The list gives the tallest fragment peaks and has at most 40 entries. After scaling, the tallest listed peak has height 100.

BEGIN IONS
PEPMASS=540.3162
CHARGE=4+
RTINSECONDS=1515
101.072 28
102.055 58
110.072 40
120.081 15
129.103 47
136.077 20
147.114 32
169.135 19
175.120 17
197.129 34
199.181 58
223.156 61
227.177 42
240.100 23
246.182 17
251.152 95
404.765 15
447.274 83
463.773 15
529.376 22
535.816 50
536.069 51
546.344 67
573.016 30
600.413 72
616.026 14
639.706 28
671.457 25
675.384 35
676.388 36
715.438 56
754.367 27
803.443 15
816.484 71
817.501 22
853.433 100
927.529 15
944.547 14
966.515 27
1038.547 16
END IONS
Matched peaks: y1 +R (175.120), y5 (600.413), y6 +A (671.457), y7++ +H (404.765), y15+++ (573.016), y16+++ +E (616.026), y17+++ +A (639.706), a1 (101.072), precursor-H2O++++ (535.816), precursor-NH3++++ (536.069), imm. E (102.055), imm. H (110.072)
Matches:
#1 QLAELRPDNLTVHALALKR (confidence 75%)
#2 anything else (confidence 25%)
Likely co-fragmented peptide: HIPVVEQTDAGLLVK (3+, m/z 540.31): y1 (147.114), y2 (246.182), b2 (251.152), b4 (447.274), y5 (529.376), b5 (546.344), b6 (675.384), y7 (715.438), b7 (803.443), y8 (816.484), y9 (944.547)

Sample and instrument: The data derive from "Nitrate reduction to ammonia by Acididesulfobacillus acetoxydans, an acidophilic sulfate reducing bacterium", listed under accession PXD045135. Species: Acididesulfobacillus acetoxydans. Sample details: strain: DSM 29876; material: cells; medium: anoxic basal medium with glycerol and yeast extract; time: mid-exponential phase; treatment: sulfate as electron acceptor (20 mM sulfate). Digestion enzyme: trypsin. Acquired on Orbitrap Exploris 480 with HCD.